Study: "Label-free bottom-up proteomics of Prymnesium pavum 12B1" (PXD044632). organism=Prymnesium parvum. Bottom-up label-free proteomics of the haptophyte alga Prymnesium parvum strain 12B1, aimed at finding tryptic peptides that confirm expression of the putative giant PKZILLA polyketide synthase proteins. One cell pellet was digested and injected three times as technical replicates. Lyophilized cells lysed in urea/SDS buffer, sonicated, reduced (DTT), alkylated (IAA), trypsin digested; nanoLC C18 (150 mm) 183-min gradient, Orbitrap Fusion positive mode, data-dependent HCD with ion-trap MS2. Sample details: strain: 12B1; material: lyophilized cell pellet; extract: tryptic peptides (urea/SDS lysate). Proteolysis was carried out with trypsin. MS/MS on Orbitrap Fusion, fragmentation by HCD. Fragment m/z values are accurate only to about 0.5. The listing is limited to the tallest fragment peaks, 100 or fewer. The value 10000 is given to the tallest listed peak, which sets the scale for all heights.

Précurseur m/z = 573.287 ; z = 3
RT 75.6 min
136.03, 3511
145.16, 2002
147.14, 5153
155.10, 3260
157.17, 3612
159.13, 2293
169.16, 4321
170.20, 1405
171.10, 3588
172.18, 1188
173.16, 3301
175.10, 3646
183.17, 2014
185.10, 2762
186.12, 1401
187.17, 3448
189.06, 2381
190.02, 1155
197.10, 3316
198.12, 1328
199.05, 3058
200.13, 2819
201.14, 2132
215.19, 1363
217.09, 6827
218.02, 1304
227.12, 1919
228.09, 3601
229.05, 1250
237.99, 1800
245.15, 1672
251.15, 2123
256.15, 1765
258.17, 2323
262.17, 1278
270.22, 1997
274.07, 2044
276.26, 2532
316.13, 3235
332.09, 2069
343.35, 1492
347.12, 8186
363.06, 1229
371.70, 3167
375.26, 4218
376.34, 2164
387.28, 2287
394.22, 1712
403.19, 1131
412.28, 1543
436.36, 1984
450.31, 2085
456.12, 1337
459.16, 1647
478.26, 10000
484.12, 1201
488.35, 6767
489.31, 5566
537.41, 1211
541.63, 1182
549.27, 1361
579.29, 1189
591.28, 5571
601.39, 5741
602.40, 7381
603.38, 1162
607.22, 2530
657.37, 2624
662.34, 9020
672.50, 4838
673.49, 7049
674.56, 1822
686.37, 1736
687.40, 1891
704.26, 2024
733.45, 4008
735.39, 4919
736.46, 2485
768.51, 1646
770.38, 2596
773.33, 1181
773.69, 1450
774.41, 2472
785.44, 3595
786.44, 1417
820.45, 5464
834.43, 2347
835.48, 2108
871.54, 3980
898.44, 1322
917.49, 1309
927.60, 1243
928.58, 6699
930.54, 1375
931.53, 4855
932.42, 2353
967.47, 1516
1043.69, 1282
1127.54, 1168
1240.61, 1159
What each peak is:
- immonium Y, 136.03
- y1, 147.14
- b2, 228.09
- y2-H2O, 258.17
- y2, 276.26
- y3, 347.12
- y4 or b4, 478.26
- a5, 579.29
- y5, 591.28
- b5, 607.22
- y6, 662.34
- b12++, 686.37
- y7, 733.45
- b6, 770.38
- y8, 820.45
- b7, 898.44
- b8-H2O, 967.47
- b10, 1127.54
- y11 or b11, 1240.61
Call: LNLHEYQSAALMAEK
Probability correct: 99%
Also possible: nothing close
Modifications: none
Cleavages seen: 10 of 14
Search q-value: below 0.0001
From protein: Succinate--CoA ligase [ADP-forming] subunit beta, mitochondrial (AB1Y20_012621, A0AB34IL53)
Neutral mass: 1716.839 Da
Residues whose order the peaks leave open: L1-N2, L3-E5, L11-M12